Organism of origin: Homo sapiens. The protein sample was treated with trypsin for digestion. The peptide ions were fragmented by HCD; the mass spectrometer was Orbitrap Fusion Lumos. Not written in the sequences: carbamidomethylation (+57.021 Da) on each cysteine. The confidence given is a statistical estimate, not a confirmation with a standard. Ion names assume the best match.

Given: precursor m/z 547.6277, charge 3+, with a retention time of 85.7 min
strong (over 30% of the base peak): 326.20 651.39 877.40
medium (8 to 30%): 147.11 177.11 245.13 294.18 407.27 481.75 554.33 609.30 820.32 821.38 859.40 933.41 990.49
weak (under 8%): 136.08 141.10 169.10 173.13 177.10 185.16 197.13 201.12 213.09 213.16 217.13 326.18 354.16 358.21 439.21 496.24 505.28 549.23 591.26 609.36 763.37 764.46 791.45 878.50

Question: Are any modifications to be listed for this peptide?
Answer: Yes. Modification entry: deamidation on N6.

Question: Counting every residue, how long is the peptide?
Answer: 14 residues in total.

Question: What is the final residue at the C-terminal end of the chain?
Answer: Lysine, i.e. K.

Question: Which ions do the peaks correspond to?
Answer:
147.11 → y1
294.18 → y2
407.27 → y3
554.33 → y4
651.39 → y5
326.20 → y5++
764.46 → y6
763.37 → b7
877.40 → b8
439.21 → b8++
990.49 → b9
859.40 → b8-H2O
609.30 → b11-NH3++
217.13 → PF-CO internal
245.13 → PF internal
358.21 → LPF internal
505.28 → PFLF internal

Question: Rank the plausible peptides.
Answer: VKDTFN[Deamidated]GNLPFLFK, 0.85

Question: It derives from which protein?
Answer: Mannose-6-phosphate isomerase (MPI, P34949), residues 86 to 99.

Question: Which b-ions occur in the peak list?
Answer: b7, b8 and b9.

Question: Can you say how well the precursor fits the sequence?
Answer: The mass error is +0.2 ppm, as the calculated m/z is 547.6276.

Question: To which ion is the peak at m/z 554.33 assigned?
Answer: m/z 554.33 is assigned as y4, that is, the last 4 residues (FLFK), charge 1+.